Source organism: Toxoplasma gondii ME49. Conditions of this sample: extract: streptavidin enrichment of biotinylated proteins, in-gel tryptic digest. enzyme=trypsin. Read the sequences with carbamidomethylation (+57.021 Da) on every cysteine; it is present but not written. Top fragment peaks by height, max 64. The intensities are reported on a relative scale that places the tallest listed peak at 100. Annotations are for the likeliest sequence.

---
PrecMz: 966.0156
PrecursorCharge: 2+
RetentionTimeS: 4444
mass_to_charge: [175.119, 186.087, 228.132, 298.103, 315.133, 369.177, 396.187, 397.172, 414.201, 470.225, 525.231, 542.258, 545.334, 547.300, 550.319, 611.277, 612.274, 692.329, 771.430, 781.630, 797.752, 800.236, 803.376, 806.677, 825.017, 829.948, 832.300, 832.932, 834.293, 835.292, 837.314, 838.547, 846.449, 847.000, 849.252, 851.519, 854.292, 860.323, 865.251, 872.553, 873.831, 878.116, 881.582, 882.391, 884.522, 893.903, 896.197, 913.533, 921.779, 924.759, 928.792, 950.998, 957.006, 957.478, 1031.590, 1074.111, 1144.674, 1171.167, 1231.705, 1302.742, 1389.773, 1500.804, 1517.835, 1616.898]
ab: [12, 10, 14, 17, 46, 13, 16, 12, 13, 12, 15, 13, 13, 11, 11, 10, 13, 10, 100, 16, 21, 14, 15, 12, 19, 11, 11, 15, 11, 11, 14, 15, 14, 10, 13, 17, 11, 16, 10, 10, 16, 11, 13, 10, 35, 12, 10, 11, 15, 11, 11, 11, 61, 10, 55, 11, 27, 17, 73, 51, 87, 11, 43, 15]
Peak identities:
175.119,y1
186.087,b2
228.132,internal-VQ
298.103,b3-17
315.133,b3
396.187,b4-18
397.172,b4-17
414.201,b4
525.231,b5-17
542.258,b5
545.334,y5
611.277,b6-18
771.430,y7
884.522,y8
957.006,prec-18^2
1031.590,y9
1144.674,y10
1231.705,y11
1302.742,y12
1389.773,y13
1500.804,y14-17
1517.835,y14
1616.898,y15
Best match: QGEVQSASLFLPEGSLLR (high)
Modified residues: none; Precursor mass error: +0.3 ppm; Explained intensity: 59%; Bond coverage: 12 of 17; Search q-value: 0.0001; From protein: Pre-mRNA splicing factor (TGME49_204120, S8GNB2); Location: 129-146; Order not fixed by the main ion series: Q1-G2, P12-E13, G14-L17